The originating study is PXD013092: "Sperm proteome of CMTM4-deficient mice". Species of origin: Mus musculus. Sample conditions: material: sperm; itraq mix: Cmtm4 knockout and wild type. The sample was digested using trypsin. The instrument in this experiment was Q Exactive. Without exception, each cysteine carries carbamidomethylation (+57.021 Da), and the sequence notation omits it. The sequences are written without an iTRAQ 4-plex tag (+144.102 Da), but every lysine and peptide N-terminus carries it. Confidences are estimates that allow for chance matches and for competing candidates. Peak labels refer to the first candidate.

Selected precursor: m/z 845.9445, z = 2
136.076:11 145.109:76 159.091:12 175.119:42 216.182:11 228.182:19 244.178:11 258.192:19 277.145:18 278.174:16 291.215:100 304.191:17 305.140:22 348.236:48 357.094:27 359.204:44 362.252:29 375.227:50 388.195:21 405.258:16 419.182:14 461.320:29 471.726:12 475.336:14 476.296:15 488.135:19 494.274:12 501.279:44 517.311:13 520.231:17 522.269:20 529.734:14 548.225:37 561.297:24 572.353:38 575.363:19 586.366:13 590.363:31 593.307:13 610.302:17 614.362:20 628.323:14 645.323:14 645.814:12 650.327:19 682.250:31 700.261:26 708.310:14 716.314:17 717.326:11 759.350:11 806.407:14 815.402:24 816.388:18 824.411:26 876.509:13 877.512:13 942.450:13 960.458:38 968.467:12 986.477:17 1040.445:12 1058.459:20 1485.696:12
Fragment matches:
145.109  cleaved tag
159.091  imm. W
277.145  a1
291.215  y1
305.140  b1
362.252  y2
419.182  b2
475.336  y3
520.231  a3
548.225  b3
586.366  y4-NH3
716.314  b5
876.509  y6
877.512  y6 iso1
Hits:
#1 CNEPAVWSQLAK	99%
Modifications: only the fixed ones
Molecular formula: C69[13C]6H119N19[15N]2O21S
Calculated mass: 1689.8752 Da
Precursor mass error: -0.5 ppm
Share of listed intensity explained: 27%
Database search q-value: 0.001
Order taken from the database: P4-A5, W7-Q9